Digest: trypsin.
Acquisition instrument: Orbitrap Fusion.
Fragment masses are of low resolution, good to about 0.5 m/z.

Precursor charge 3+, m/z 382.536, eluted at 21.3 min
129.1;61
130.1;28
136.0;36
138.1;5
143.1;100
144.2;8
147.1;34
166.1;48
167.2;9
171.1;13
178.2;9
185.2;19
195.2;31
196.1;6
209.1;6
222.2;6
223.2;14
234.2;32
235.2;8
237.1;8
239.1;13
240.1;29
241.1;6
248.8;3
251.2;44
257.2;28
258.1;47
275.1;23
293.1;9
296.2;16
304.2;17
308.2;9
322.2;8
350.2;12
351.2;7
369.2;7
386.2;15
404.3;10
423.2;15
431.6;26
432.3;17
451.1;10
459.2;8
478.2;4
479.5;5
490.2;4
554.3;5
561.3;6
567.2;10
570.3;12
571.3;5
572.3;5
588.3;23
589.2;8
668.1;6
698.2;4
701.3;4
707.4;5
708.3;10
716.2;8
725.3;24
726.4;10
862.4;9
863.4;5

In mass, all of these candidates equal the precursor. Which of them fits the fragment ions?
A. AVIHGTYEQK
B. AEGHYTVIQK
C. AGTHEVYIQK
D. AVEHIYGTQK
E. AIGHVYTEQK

Final answer: A, AVIHGTYEQK. Counting the matched b and y ions gives 12 for A, 5 for B, 6 for C, 4 for D and 8 for E.

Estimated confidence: confident, 99%
Fragment annotation: {"147.1": "y1 +K", "275.1": "y2 +Q", "138.1": "y2^2", "404.3": "y3 +E", "567.2": "y4 +Y", "668.1": "y5 +T", "725.3": "y6 +G", "862.4": "y7 +H", "431.6": "y7^2", "171.1": "b2 +AV", "478.2": "b5 +IHG", "240.1": "b5^2", "129.1": "y1-H2O", "257.2": "y2-H2O", "258.1": "y2-NH3", "386.2": "y3-H2O", "561.3": "b6-H2O", "143.1": "a2", "136.0": "imm Y", "726.4": "y6 iso1", "863.4": "y7 iso1"}